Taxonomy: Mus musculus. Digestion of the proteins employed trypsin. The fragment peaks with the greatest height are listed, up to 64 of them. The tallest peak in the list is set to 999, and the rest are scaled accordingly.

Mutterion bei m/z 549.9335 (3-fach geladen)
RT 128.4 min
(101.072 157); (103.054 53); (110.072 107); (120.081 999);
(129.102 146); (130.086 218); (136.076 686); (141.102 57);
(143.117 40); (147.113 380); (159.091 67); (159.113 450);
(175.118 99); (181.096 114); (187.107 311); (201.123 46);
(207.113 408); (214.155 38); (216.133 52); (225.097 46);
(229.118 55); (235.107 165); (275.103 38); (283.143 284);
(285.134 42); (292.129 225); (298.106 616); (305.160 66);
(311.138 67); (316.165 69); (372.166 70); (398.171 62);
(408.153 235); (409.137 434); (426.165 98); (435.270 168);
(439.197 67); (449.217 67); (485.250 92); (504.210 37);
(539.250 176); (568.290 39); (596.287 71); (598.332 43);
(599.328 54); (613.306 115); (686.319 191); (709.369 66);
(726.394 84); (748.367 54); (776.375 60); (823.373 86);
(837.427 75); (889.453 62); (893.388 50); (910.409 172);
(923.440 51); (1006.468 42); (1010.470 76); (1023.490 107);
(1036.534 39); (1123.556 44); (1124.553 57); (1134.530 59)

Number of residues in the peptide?
13 residues long.

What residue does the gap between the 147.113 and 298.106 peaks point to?
It works out to 150.993, which fits cysteine (C) with trioxidation (residue mass 150.994).

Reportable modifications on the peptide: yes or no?
Yes, report trioxidation on C12.

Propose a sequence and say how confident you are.
VSFYQLSHFLQC[Trioxidation]K 90%

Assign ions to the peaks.
imm(F)	120.081
imm(Y)	136.076
y2	298.106
a2	159.113
y3-NH3	409.137
int. SF-CO	207.113
y1	147.113
b2	187.107
int. FY-CO	283.143
y3-H2O	408.153
int. YQ	292.129
y1-NH3	130.086
y5	686.319
y4	539.250
y7	910.409
int. SF	235.107
imm(Q)	101.072
y1-H2O	129.102
imm(H)	110.072
y8	1023.490
y3	426.165
int. LSHF	485.250
y6	823.373
int. SHF	372.166
b3-H2O	316.165
int. FY	311.138
int. FYQ	439.197
int. SFY	398.171
y9-NH3	1134.530
y7-NH3	893.388
int. SH	225.097
int. LS	201.123
y8-NH3	1006.468
int. HF	285.134

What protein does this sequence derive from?
Sarcoplasmic/endoplasmic reticulum calcium ATPase 2 (Atp2a2, O55143), residues 864 to 876.

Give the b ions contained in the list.
b2.

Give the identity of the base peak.
At m/z 120.081: imm(F), corresponding to the immonium ion of phenylalanine.